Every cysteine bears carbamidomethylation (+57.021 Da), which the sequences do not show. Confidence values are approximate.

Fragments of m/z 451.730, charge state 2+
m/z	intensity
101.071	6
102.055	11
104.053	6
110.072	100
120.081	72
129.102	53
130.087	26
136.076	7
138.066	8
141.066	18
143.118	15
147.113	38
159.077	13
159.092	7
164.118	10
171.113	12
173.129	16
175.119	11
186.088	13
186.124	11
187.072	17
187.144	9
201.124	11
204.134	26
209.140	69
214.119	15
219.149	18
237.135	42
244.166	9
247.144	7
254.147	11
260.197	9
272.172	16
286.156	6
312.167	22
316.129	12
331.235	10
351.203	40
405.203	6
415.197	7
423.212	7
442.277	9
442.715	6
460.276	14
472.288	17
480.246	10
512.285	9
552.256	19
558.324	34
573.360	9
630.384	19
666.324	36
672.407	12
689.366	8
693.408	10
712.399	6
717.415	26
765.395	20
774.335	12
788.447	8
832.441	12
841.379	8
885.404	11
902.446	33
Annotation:
immonium E: 102.055
immonium H: 110.072
immonium F: 120.081
y1-H2O: 129.102
y1-NH3: 130.087
y1: 147.113
immonium W: 159.092
y2-H2O: 186.124
y2: 204.134
a2: 209.140
b2: 237.135
int(VW): 286.156
int(WE): 316.129
y3: 351.203
b3-H2O: 405.203
int(VWE): 415.197
b3: 423.212
y4: 480.246
b4: 552.256
y5: 666.324
y6: 765.395
p: 902.446
Proposed peptides:
- HVWEFGK, 99%
PTMs: none
Chemical formula: C44H59N11O10
Theoretical neutral mass: 901.4446 Da
Explained intensity: 55%
Bonds covered: 6 of 6
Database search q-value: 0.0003
Protein: Protein kinase A regulatory subunit (Tb11.02.2210, Q385V6)
Location: 421-427
Taxon: Trypanosoma brucei
Measured neutral mass: 901.445 Da
Residues the ladder does not order: none

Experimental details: Species: Trypanosoma brucei. Conditions of this sample: material: cells; time: bloodstream form. Proteolytic enzyme: trypsin. MS/MS acquired on Q Exactive. Peaks come from MaxQuant's processed lists, in which most multiply charged fragments are given as 1+.